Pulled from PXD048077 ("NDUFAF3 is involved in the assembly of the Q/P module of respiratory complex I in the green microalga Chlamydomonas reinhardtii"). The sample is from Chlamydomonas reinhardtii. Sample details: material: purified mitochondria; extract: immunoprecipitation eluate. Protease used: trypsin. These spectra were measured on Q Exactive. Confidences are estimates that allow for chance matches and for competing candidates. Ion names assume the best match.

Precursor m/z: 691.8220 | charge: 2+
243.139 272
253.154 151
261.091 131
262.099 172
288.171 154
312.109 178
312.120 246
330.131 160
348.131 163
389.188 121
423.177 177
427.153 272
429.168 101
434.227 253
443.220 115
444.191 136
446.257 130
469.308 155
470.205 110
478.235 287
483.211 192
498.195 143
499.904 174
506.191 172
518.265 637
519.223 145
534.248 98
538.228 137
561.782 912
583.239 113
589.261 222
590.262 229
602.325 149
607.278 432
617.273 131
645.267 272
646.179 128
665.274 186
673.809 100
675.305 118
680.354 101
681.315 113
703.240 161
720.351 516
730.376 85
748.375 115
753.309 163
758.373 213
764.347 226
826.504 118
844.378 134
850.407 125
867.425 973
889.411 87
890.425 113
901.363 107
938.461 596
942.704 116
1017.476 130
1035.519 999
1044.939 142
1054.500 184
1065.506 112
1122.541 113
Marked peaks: 261.091 b(2); 312.120 internal EAE-H2O; 330.131 internal EAE; 389.188 y(3)-H2O; 478.235 y(4); 498.195 b(5)-H2O; 518.265 y(9)++; 561.782 y(10)++; 589.261 y(5)-H2O; 607.278 y(5); 645.267 b(6)-H2O; 720.351 y(6); 850.407 y(7)-NH3; 867.425 y(7); 938.461 y(8); 1035.519 y(9); 1122.541 y(10)
Candidates, best first:
1. EMSPAFIEAEMK 0.99
Modified residues: none | Calculated mass: 1381.6258 Da | Intensity explained: 49% | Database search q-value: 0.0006 | Protein match: NAD(P) transhydrogenase, mitochondrial (CHLRE_01g054500v5, A8JCP5) | Location: 299-310 | Protein's organism: Chlamydomonas reinhardtii | Order not shown by the fragments: E1-M2, A9-K12